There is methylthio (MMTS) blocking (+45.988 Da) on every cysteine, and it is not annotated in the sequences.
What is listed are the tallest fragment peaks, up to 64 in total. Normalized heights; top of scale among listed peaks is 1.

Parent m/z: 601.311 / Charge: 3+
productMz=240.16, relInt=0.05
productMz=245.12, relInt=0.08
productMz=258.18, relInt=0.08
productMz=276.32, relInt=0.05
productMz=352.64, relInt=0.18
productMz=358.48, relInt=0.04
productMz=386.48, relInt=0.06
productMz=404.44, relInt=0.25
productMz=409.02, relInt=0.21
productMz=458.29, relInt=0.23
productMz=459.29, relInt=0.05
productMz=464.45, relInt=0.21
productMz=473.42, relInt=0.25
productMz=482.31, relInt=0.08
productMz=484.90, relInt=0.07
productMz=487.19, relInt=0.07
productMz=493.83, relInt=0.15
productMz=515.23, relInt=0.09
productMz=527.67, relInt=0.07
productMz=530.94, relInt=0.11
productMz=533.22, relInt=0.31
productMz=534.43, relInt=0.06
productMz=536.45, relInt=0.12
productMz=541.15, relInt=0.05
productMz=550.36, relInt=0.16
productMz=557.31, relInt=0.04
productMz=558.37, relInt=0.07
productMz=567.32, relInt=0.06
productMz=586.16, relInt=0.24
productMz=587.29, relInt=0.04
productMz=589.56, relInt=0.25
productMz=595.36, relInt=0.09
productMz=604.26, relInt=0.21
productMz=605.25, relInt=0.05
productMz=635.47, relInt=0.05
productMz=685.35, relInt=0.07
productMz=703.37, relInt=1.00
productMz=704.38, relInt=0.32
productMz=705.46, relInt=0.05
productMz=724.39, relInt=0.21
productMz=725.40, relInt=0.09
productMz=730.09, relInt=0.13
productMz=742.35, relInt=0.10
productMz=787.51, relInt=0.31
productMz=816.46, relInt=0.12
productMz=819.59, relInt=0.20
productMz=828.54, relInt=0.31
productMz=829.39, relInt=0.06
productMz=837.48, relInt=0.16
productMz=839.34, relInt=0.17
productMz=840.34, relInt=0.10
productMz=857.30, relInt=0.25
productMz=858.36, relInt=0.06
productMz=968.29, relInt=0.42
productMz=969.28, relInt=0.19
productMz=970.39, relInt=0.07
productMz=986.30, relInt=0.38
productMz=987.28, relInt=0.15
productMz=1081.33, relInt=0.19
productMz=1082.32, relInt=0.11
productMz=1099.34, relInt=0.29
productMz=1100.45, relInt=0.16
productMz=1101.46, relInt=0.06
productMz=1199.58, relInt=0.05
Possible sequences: {"EVDRLEDELVAEKEK": "99%"}
Bond coverage: 9 of 14; Source protein: Tropomyosin (BEMITA_LOCUS3840, A0A9P0C8M7); Protein positions: 359-373; Protein's organism: Bemisia tabaci; Measured neutral mass: 1800.911 Da
Interpreted peaks:
- y7^2, 409.02
- y8^2, 473.42
- b8^2, 493.83
- y4-18, 515.23
- y9^2, 530.94
- y4, 533.22
- b9-18^2, 541.15
- b9^2, 550.36
- y5-18 or y10-18^2, 586.16
- y5, 604.26
- y5 M+1, 605.25
- b11^2, 635.47
- y6-18, 685.35
- y6, 703.37
- y6 M+1, 704.38
- b6-18, 724.39
- b6-18 M+1, 725.40
- y12^2, 730.09
- b6, 742.35
- y13^2, 787.51
- y7, 816.46
- b14-18^2, 819.59
- b14^2, 828.54
- b7-18, 839.34
- b7-18 M+1, 840.34
- b7, 857.30
- b7 M+1, 858.36
- b8, 986.30
- b8 M+1, 987.28
- b9, 1099.34
- b9 M+1, 1100.45

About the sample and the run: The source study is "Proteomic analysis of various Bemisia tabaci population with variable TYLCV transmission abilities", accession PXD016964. Sample: Bemisia tabaci. The protein sample was treated with trypsin for digestion. Instrument of acquisition: LTQ Orbitrap Velos. Expect fragment mass errors of up to 0.5 m/z.